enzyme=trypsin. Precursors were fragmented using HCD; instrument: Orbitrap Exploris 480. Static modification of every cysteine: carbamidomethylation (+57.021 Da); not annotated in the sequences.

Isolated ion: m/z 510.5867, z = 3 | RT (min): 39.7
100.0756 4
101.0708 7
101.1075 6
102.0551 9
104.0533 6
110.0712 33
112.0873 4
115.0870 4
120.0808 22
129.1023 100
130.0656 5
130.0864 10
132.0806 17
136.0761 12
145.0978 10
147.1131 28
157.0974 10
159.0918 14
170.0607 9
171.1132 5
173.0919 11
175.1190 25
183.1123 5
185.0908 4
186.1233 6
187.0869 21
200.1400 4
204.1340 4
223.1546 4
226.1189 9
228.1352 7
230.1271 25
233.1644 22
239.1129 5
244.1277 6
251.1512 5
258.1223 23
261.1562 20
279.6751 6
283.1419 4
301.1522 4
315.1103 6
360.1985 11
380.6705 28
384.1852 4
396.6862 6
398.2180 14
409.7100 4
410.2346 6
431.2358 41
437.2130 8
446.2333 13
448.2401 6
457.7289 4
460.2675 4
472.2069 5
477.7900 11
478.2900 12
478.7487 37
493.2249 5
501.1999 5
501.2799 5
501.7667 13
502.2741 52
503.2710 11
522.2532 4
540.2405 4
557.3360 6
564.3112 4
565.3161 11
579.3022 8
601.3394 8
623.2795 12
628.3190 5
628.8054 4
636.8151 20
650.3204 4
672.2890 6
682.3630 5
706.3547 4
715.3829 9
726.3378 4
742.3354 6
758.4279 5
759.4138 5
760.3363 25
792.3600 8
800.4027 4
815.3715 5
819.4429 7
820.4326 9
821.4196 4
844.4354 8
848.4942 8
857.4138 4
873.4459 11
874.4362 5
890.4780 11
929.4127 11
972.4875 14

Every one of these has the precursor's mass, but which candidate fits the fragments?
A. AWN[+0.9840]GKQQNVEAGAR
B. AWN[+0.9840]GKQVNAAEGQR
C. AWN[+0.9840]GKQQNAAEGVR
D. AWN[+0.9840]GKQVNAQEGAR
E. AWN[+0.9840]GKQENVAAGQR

Choose E, AWN[+0.9840]GKQENVAAGQR. Matched fragment ions of the b and y series: 6 for A, 7 for B, 6 for C, 6 for D and 13 for E.

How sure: 99%
Assigned peaks:
101.0708,Q immonium
101.1075,K immonium
102.0551,E immonium
112.0873,R-NH3 immonium
159.0918,W immonium
175.1190,y1
230.1271,a2
258.1223,b2
301.1522,internal-N[+0.9840]GK
360.1985,y3
431.2358,y4
502.2741,y5
579.3022,y11++
601.3394,y6
636.8151,y12++
715.3829,y7
815.3715,b7
844.4354,y8
929.4127,b8
972.4875,y9